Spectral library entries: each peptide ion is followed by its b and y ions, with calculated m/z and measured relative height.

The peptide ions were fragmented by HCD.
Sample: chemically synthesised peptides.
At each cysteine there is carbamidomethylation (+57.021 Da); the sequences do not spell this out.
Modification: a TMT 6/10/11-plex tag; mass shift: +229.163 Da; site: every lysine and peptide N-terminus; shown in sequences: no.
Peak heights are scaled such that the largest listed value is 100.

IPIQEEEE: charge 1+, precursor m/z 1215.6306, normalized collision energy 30
343.25 <100> b1
440.31 <6> b2
553.39 <22> b3
663.25 <6> y5
681.45 <18> b4
810.49 <15> b5
873.38 <49> y7
939.53 <10> b6
1068.58 <12> b7

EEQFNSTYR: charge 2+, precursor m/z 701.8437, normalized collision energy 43
175.12 <100> y1
338.18 <15> y2
359.21 <35> b1
439.23 <8> y3
488.26 <37> b2
616.31 <58> b3
640.30 <5> y5
763.38 <22> b4
787.37 <6> y6
877.43 <15> b5
915.43 <9> y7
964.46 <6> b6
1044.47 <11> y8
1065.51 <2> b7
1228.57 <9> b8

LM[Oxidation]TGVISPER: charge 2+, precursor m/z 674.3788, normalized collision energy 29
175.12 <100> y1
343.25 <37> b1
401.21 <8> y3
488.25 <8> y4
490.29 <9> b2
591.34 <6> b3
747.43 <23> b5
757.42 <24> y7
858.47 <25> y8
860.51 <23> b6
947.54 <42> b7
1005.50 <27> y9
1173.64 <51> b9

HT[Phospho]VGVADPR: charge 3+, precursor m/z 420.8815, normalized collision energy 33
175.12 <12> y1
184.12 <2> b1++
272.17 <100> y2
274.63 <4> b2++
324.16 <3> b3++
352.67 <10> b4++
367.23 <9> b1
402.20 <3> b5++
458.24 <2> y4
548.24 <1> b2
614.33 <5> y6
704.33 <3> b4

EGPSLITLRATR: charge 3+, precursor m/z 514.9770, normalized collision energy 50
175.12 <67> y1
276.17 <10> y2
308.70 <3> y5++
347.20 <24> y3
359.21 <54> b1
415.76 <1> y7++
416.23 <100> b2
472.31 <2> y8++
503.30 <1> y4
513.29 <9> b3
515.82 <1> y9++
564.35 <2> y10++
592.86 <5> y11++
600.32 <82> b4
616.39 <1> y5
713.40 <18> b5
717.44 <3> y6
826.49 <3> b6
830.52 <3> y7
1030.64 <1> y9

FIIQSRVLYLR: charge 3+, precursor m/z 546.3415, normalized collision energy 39
175.12 <100> y1
288.20 <10> y2
377.24 <29> b1
410.26 <2> y6++
451.27 <20> y3
453.78 <5> y7++
487.80 <27> b6++
490.32 <61> b2
517.81 <2> y8++
537.34 <18> b7++
564.35 <30> y4
574.35 <8> y9++
593.88 <46> b8++
603.41 <38> b3
630.89 <15> y10++
663.42 <26> y5
675.41 <58> b9++
731.47 <14> b4
731.95 <19> b10++
818.50 <2> b5

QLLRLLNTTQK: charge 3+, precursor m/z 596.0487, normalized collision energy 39
252.67 <5> y2++
303.19 <7> y3++
353.72 <2> y4++
358.23 <64> b1
370.75 <56> b4++
376.28 <100> y1
410.74 <2> y5++
427.29 <12> b5++
471.31 <68> b2
483.84 <12> b6++
504.33 <77> y2
540.86 <24> b7++
584.40 <33> b3
591.38 <15> b8++
601.87 <10> y8++
605.38 <68> y3
641.91 <15> b9++
658.42 <16> y9++
705.94 <18> b10++
706.43 <57> y4
714.96 <72> y10++
740.50 <3> b4
820.47 <39> y5
853.58 <3> b5
933.56 <11> y6
966.67 <4> b6
1046.64 <9> y7
1080.71 <4> b7
1181.76 <2> b8
1282.80 <3> b9
1410.86 <2> b10
1428.91 <2> y10

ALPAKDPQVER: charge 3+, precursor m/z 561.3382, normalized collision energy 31
175.12 <8> y1
301.21 <3> b1
414.29 <5> b2
470.32 <3> b5++
527.84 <100> b6++
628.34 <57> y5
634.86 <5> y9++
640.39 <5> b8++
689.93 <3> b9++
691.40 <2> y10++
754.45 <8> b10++

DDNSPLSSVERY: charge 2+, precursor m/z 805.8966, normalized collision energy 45
182.08 <11> y1
338.18 <40> y2
345.20 <53> b1
460.22 <87> b2
467.22 <7> y3
566.29 <4> y4
574.27 <48> b3
653.33 <6> y5
661.30 <100> b4
740.36 <12> y6
758.35 <9> b5
853.44 <5> y7
871.44 <17> b6
950.49 <13> y8
958.47 <10> b7
1037.53 <6> y9
1045.50 <5> b8
1151.57 <20> y10
1266.60 <6> y11
1273.61 <5> b10

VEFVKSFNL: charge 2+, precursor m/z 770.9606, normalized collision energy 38
246.14 <8> y2
329.24 <98> b1
393.21 <2> y3
458.28 <100> b2
531.34 <62> b5++
574.86 <51> b6++
605.35 <66> b3
648.39 <43> b7++
704.42 <55> b4
705.41 <88> b8++
837.50 <39> y5
936.57 <16> y6
1061.68 <3> b5
1083.64 <23> y7
1148.71 <1> b6
1212.68 <34> y8

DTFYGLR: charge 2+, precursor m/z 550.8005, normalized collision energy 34
175.12 <100> y1
288.20 <3> y2
345.20 <34> b1
446.24 <12> b2
508.29 <5> y4
593.31 <26> b3
655.36 <4> y5
756.40 <31> y6
813.40 <36> b5
926.48 <12> b6

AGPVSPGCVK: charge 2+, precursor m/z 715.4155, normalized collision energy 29
301.21 <52> b1
358.23 <33> b2
376.28 <36> y1
475.34 <10> y2
554.35 <44> b4
565.32 <18> y9++
635.37 <4> y3
641.38 <73> b5
692.40 <7> y4
789.45 <100> y5
795.46 <3> b7
876.48 <54> y6
955.49 <10> b8
975.55 <4> y7
1054.56 <18> b9
1072.60 <39> y8
1129.62 <50> y9